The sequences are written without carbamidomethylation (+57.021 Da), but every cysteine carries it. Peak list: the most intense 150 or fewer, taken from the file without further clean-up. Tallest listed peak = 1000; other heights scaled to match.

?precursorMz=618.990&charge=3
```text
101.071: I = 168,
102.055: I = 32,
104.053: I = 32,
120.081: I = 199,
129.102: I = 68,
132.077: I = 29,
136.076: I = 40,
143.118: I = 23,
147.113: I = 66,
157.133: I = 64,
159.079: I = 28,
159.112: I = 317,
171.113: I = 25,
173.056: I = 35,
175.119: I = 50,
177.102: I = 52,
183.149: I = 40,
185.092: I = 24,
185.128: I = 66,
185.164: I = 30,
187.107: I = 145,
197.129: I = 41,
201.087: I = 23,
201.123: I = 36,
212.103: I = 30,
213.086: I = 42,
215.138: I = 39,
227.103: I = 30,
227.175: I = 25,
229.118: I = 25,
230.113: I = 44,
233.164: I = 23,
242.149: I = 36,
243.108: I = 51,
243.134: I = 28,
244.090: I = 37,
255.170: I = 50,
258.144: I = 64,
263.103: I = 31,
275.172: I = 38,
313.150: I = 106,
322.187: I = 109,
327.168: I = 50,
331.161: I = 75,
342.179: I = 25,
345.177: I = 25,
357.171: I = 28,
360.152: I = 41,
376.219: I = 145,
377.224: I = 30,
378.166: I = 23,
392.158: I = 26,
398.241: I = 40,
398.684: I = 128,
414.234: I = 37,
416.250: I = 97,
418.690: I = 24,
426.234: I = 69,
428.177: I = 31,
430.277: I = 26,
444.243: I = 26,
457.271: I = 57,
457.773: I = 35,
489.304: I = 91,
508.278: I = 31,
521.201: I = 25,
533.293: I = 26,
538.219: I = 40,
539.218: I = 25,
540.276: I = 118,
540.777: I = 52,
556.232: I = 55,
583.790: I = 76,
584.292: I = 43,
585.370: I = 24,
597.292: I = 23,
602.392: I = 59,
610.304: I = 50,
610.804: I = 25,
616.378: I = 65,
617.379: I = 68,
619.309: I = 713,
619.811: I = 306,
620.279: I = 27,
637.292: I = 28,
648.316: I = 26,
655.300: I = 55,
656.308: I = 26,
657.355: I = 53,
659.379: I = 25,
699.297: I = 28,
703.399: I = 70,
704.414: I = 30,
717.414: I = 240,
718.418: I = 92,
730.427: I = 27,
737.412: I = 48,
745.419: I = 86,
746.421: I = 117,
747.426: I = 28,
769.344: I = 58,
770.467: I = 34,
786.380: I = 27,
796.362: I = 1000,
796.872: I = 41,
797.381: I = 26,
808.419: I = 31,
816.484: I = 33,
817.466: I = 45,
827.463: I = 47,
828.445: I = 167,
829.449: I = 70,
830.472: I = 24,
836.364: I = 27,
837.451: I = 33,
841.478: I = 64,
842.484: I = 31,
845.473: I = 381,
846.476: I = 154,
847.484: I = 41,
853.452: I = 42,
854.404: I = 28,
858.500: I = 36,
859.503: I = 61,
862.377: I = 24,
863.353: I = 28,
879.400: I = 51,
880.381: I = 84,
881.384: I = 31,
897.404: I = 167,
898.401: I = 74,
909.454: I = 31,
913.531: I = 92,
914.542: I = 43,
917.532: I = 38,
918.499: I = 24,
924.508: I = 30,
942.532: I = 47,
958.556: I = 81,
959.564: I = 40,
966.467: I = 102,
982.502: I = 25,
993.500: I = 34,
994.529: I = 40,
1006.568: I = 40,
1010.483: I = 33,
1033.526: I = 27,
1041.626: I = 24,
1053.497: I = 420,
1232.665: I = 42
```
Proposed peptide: GDGPTQVNQIQDLLTQK
Estimated confidence: confident
Formula: C78H131N23O29
Calculated mass: 1853.9483 Da
Intensity explained: 30%
Bonds covered: 13 of 16
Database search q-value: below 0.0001
Explained peaks:
101.07	imm Q
129.10	y1-H2O
147.11	y1
173.06	b2
258.14	y2-NH3
275.17	y2
327.17	internal PTQ
342.18	internal QVN
376.22	y3
377.22	y3 isotope
414.23	y7-H2O++
426.23	internal PTQV
428.18	b5
489.30	y4
538.22	b6-H2O
539.22	b6-H2O isotope
540.28	internal PTQVN
556.23	b6
602.39	y5
637.29	b7-H2O
655.30	b7
656.31	b7 isotope
717.41	y6
718.42	y6 isotope
769.34	b8
827.46	y7-H2O
828.45	y7-NH3
829.45	y7-NH3 isotope
845.47	y7
846.48	y7 isotope
847.48	y7 2nd isotope
879.40	b9-H2O
880.38	b9-NH3
881.38	b9-NH3 isotope
897.40	b9
898.40	b9 isotope
958.56	y8
959.56	y8 isotope
1010.48	b10
Probably co-isolated: KGTALADIATPLGIAVESK/3 at m/z 619.02, with y5 533.29, b7 657.36, y7 703.40, y8 816.48, b9 841.48, y9 913.53

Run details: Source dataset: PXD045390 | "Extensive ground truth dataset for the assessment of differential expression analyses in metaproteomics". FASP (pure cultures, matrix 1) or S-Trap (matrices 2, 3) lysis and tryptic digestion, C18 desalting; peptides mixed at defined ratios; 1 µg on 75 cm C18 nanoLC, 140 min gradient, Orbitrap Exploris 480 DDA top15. Enzymatic digestion was performed using trypsin. Spectra were recorded on Orbitrap Exploris 480 using HCD fragmentation.